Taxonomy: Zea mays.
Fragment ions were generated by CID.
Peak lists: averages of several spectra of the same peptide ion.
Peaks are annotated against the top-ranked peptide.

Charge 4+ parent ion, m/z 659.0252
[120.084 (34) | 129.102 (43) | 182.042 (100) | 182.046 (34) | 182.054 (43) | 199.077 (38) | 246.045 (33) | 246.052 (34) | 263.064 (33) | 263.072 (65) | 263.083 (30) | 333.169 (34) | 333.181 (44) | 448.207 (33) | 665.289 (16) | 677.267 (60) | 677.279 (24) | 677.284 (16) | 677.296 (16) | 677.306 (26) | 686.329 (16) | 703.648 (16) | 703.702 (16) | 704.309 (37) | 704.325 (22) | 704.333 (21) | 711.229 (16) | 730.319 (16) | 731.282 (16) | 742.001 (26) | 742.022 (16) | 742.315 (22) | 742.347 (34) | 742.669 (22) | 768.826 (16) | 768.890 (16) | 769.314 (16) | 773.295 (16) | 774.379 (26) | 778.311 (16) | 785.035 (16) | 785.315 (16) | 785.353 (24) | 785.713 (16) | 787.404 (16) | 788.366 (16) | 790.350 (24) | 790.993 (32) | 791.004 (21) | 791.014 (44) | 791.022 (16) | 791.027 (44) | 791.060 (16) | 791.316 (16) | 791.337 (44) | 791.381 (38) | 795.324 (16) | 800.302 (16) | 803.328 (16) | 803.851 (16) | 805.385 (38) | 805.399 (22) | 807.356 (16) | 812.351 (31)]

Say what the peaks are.
y3	333.181
y4	448.207
y6	677.279
y7	805.385
y13++	704.309
y14++	768.826
y15++	812.351
y19+++	665.289
y20+++	703.648
y21+++	742.001
y22+++	791.014
b2	263.072
b6	711.229
b14++	742.315
y1-H2O	129.102
y7-NH3	788.366
y15-H2O++	803.328
y15-NH3++	803.851
b15-NH3++	791.316
F immonium	120.084
y21+++ M+1	742.347
y21+++ M+2	742.669

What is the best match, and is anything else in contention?
DM[Oxidation]FDDANGKSEGLSDETKNDDGEK
Confidence: secure, 99%

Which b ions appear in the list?
b2, b6 and b14.

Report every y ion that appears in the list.
y3, y4, y6, y7, y13, y14, y15, y19, y20, y21 and y22.

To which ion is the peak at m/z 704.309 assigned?
The ion y13++ accounts for m/z 704.309: the last 13 residues (GLSDETKNDDGEK), charge 2+.